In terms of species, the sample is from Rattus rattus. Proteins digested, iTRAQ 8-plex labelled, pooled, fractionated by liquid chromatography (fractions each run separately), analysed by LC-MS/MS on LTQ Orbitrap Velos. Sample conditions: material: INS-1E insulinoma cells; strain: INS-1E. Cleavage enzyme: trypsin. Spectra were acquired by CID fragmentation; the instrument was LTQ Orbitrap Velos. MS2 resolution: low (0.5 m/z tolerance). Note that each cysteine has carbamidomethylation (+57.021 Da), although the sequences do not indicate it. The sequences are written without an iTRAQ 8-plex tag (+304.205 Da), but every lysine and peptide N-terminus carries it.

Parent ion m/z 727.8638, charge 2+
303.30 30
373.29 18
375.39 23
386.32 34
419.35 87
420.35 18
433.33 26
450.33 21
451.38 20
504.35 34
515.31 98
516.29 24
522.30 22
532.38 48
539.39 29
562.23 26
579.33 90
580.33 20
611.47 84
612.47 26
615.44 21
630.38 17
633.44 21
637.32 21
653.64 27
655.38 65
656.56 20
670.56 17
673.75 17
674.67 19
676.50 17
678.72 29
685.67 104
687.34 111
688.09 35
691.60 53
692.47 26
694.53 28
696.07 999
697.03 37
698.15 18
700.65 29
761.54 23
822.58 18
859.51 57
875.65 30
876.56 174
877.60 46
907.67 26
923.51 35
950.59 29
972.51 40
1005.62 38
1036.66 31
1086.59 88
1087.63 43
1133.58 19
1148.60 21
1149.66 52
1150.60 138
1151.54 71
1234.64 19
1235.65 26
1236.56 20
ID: NLTQDEM[Oxidation]QR
Estimated confidence: near certain
Close rivals: none
Modifications: oxidation on M7; Elemental formula: C51[13C]7H99N18[15N]O22S; Calculated monoisotopic mass: 1453.7138 Da; Mass error: -0.5 ppm; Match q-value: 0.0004; From protein: Eukaryotic translation initiation factor 3 subunit A (Eif3a, Q1JU68)
Labelled peaks:
876.56 b5
515.31 b2-NH3
579.33 y4
419.35 b1
859.51 b5-NH3
532.38 b2
877.60 b5 13C
1005.62 b6
923.51 y7
504.35 a2
1036.66 y8
303.30 y2
562.23 y4-NH3
433.33 y3-NH3
516.29 b2-NH3 13C
761.54 b4
615.44 b3-H2O
450.33 y3
633.44 b3
580.33 y4 13C
420.35 b1 13C